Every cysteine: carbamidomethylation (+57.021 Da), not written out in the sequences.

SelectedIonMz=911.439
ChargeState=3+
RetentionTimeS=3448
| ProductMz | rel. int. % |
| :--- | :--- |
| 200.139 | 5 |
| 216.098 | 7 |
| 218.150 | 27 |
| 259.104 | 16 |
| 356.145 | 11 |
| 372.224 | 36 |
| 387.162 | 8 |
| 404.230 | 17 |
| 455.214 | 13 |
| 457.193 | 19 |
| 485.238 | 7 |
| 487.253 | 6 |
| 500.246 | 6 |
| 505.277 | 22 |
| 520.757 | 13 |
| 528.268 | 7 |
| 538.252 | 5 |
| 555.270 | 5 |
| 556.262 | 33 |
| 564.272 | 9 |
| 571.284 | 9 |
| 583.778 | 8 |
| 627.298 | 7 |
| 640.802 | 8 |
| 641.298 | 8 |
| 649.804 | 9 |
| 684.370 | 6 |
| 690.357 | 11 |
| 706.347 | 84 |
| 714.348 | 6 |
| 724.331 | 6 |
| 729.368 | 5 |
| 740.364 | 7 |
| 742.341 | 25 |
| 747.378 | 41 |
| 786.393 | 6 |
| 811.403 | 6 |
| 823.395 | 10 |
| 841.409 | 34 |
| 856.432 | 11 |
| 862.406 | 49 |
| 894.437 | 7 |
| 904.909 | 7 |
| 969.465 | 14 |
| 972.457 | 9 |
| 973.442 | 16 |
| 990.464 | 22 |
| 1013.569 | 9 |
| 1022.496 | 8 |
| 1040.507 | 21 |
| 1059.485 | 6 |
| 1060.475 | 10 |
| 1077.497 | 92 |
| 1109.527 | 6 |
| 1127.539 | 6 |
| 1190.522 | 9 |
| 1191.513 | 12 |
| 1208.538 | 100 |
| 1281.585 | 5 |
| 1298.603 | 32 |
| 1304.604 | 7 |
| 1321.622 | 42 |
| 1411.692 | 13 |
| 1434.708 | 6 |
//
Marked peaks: y2 +AK 218.150, y3 +W 404.230, y4 +T 505.277, y6 +GQ 690.357, y7 +G 747.378, y8 +D 862.406, y9 +Q 990.464, y10 +S 1077.497, y11 +M 1208.538, y12 +L 1321.622, y13 +L 1434.708, b4 457.193, b5 +V 556.262, b6 +W 742.341, b7 +V 841.409, b9 +AG 969.465, b10 +A 1040.507, b11 +S 1127.539, b13 +GN 1298.603, b14 +L 1411.692, y2-H2O 200.139, y7-H2O 729.368, y9-H2O 972.457, y9-NH3 973.442, y10-H2O 1059.485, y10-NH3 1060.475, y11-H2O 1190.522, y11-NH3 1191.513, y12-NH3 1304.604, b5-H2O 538.252, b6-H2O 724.331, b7-H2O 823.395, b8-H2O 894.437, b10-H2O 1022.496, b11-H2O 1109.527, b13-NH3 1281.585, a5 528.268, a6 714.348, int. SQ 216.098, int. SGN 259.104, int. PEE 356.145, int. PEEV 455.214, int. PEEVW 641.298, int. PEEVWV 740.364
Assignment: TPEEVWVAGASGNLLMSQDGGQTWAK
Confidence: near certain, 98%
Modifications: none; Calculated monoisotopic mass: 2731.2912 Da; Intensity explained: 76%; Cleavages seen: 18 of 25; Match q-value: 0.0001; Protein match: Photosystem II assembly lipoprotein Ycf48 (ycf48, P73069); Protein positions: 273-298; Order not fixed by the main ion series: T1-E4, A8-G9, G12-N13, G21-Q22, A25-K26

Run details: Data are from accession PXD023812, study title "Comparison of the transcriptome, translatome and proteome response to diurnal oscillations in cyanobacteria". Biological source: Synechocystis sp. PCC 6803 substr. GT-I. Experimental condition: strain: PCC 6803 substrain GT-I; material: cells; medium: BG-11; setting: turbidostat photobioreactor, artificial day-night light regime, 7% CO2. Enzyme used for proteolysis: trypsin. MS instrument: Q Exactive HF | fragmentation: HCD.